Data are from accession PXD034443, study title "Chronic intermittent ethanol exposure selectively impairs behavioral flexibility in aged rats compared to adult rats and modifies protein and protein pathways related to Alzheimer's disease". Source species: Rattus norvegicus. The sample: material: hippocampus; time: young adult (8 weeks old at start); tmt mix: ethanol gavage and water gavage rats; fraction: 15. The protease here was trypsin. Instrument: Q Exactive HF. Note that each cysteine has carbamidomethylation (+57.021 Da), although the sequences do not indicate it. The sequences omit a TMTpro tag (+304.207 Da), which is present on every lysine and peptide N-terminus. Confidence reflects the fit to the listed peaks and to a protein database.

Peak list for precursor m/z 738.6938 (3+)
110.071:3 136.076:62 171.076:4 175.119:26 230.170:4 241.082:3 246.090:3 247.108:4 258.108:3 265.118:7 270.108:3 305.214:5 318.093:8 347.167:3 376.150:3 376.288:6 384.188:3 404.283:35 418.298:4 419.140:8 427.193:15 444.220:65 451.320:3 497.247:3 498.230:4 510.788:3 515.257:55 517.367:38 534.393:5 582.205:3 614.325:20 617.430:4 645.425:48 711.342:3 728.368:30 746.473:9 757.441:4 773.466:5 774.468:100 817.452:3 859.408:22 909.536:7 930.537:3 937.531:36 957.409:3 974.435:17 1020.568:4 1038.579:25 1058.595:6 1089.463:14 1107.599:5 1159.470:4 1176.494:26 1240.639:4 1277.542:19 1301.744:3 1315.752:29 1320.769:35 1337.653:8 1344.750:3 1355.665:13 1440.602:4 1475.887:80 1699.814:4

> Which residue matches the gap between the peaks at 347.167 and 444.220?
That is a gap of 97.053, so it matches proline (P) (residue mass 97.053).

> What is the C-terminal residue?
Arginine, i.e. R.

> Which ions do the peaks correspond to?
| m/z | ion |
|---|---|
| 175.12 | y1 +R |
| 347.17 | y3 +GD |
| 444.22 | y4 +P |
| 515.26 | y5 +A |
| 614.33 | y6 +V |
| 728.37 | y7 +N |
| 859.41 | y8 +M |
| 974.44 | y9 +D |
| 1089.46 | y10 +D |
| 1176.49 | y11 +S |
| 1277.54 | y12 +T |
| 1440.60 | y13 +Y |
| 404.28 | b1 +V |
| 517.37 | b2 +L |
| 645.43 | b3 +Q |
| 774.47 | b4 +E |
| 937.53 | b5 +Y |
| 1038.58 | b6 +T |
| 1240.64 | b8 +SD |
| 1355.67 | b9 +D |
| 1699.81 | b12 +MNV |
| 427.19 | y4-NH3 |
| 497.25 | y5-H2O |
| 498.23 | y5-NH3 |
| 711.34 | y7-NH3 |
| 957.41 | y9-NH3 |
| 1159.47 | y11-NH3 |
| 757.44 | b4-NH3 |
| 1020.57 | b6-H2O |
| 1107.60 | b7-H2O |
| 1337.65 | b9-H2O |
| 376.29 | a1 |
| 617.43 | a3 |
| 746.47 | a4 |
| 909.54 | a5 |
| 246.09 | internal MN |
| 247.11 | internal YT-H2O |
| 258.11 | internal QE |
| 265.12 | internal YT |
| 270.11 | internal PGD |
| 318.09 | internal SDD |
| 419.14 | internal TSDD |
| 136.08 | imm(Y) |
| 305.21 | cleaved tag |

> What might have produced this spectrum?
VLQEYTSDDMNVAPGDR 0.99

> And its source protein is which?
Brefeldin A-inhibited guanine nucleotide-exchange protein 2 (Arfgef2, Q7TSU1), residues 1314 to 1330.